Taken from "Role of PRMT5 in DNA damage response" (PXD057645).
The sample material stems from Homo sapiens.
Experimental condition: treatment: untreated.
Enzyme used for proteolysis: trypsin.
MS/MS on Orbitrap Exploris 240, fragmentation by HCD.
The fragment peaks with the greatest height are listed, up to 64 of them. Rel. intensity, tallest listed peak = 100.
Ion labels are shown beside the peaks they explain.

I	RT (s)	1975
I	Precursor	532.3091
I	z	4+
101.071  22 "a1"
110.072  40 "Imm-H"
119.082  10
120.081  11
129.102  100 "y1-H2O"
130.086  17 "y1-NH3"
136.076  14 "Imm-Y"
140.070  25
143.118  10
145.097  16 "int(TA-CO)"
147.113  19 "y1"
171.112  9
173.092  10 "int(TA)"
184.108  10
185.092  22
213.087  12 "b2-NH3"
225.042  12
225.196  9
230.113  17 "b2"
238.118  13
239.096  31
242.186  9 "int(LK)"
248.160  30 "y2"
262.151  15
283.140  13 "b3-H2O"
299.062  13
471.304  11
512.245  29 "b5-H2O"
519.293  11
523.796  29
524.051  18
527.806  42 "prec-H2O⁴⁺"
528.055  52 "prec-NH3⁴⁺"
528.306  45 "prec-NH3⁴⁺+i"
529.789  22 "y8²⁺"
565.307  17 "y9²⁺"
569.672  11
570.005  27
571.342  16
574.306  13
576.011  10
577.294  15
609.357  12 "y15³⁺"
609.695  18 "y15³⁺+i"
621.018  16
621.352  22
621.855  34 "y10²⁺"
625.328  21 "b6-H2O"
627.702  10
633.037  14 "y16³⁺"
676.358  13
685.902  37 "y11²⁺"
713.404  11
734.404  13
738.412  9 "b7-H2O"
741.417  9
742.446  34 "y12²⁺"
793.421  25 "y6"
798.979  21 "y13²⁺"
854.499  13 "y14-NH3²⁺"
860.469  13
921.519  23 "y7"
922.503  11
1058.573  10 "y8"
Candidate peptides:
1. QTATQLLKLAHKYRPETK [firm, 99%]
Calculated monoisotopic mass: 2125.2008 Da
Bond coverage: 12 of 17
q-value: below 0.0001
Protein: Large ribosomal subunit protein eL8 (RPL7A, P62424)
Organism: Homo sapiens
Measured neutral mass: 2125.207 Da
Order not shown by the fragments: Q1-T2, T4-Q5, Y13-E16